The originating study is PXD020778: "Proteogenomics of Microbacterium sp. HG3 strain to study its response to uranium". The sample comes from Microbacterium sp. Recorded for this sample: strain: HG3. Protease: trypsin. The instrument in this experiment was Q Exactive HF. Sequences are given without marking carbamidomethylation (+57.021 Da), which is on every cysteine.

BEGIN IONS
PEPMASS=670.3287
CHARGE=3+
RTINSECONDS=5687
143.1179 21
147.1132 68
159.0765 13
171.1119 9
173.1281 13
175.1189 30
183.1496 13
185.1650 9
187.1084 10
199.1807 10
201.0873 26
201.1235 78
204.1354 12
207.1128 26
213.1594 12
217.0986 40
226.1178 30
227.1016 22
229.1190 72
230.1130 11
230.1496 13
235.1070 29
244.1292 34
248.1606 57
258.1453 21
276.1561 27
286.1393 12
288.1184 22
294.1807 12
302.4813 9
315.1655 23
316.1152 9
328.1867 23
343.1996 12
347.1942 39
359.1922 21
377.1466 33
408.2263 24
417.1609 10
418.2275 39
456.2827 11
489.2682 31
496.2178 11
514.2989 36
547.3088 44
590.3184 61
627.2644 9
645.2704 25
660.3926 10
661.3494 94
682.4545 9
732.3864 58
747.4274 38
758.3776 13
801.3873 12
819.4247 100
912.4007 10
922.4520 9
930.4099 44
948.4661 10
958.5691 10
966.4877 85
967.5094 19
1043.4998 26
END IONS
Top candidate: VETDAELDGIFSAATAAAEK [0.99]
Molecular formula: C86H137N21O34
Calculated monoisotopic mass: 2007.9637 Da
Error: +0.3 ppm
Explained intensity: 68%
Backbone bonds with an ion: 13 of 19
Precursor neutral mass: 2007.964 Da
Residues the ladder does not order: V1-E2, T3-E6, L7-G9
Fragment assignments:
- 819.4247: y9
- 661.3494: y7
- 966.4877: y10
- 201.1235: a2
- 229.1190: b2
- 147.1132: y1
- 590.3184: y6
- 732.3864: y8
- 930.4099: b9
- 217.0986: int FS-H2O
- 347.1942: y3
- 418.2275: y4
- 244.1292: int AAT
- 489.2682: y5
- 226.1178: int AAT-H2O
- 235.1070: int FS
- 276.1561: y2
- 207.1128: int FS-CO
- 1043.4998: b10
- 201.0873: int AE
- 645.2704: b6
- 315.1655: int AATA
- 288.1184: int TDA
- 143.1179: int GI-CO
- 258.1453: y2-H2O
- 159.0765: int SA
- 286.1393: int LDG
- 230.1130: int SAA
- 948.4661: y10-H2O
- 417.1609: int ETDA
- 912.4007: b9-H2O
- 316.1152: int DAE
- 171.1119: int GI
- 627.2644: b6-H2O